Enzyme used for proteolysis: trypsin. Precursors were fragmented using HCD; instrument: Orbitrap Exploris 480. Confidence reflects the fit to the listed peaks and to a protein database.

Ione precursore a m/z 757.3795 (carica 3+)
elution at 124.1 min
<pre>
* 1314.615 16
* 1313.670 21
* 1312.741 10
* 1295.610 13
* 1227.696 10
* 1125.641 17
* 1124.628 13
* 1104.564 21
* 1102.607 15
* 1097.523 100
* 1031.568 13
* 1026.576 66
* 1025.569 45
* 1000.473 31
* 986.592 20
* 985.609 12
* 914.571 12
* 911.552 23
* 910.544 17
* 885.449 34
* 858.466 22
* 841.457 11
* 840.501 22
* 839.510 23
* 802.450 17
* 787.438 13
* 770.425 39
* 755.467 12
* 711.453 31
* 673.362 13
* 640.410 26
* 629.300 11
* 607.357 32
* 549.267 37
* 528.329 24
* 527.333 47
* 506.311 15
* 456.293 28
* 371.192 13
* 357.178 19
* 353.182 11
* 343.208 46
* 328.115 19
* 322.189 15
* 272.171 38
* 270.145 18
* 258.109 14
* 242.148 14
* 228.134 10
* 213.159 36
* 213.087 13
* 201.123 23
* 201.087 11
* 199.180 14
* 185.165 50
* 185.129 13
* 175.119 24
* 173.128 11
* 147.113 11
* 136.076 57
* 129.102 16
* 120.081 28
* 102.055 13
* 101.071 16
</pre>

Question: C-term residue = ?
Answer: R = arginine.

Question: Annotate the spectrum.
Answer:
175.119	y1 +R
322.189	y2 +F
506.311	y4 +AI
607.357	y5 +T
770.425	y6 +Y
885.449	y7 +D
1000.473	y8 +D
1097.523	y9 +P
549.267	y9++
213.159	b2 +LV
787.438	b7
858.466	b8 +A
1295.610	y11-H2O
841.457	b8-NH3
185.165	a2
328.115	internal PDD
357.178	internal NLE
102.055	imm(E)
120.081	imm(F)
136.076	imm(Y)

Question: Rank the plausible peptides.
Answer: LVFANLEAVDTPDDYTAIFR
Confidence: 99%
Close rivals: none found

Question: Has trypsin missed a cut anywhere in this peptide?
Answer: It has none.

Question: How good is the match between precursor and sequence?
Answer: The m/z calculates to 757.3828, so the error is -4.4 ppm.

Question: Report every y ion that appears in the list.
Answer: y1, y2, y4, y5, y6, y7, y8 and y9.

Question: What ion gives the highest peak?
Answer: m/z: 1097.523 | Ion: y9 | Description: the last 9 residues (PDDYTAIFR), charge 1+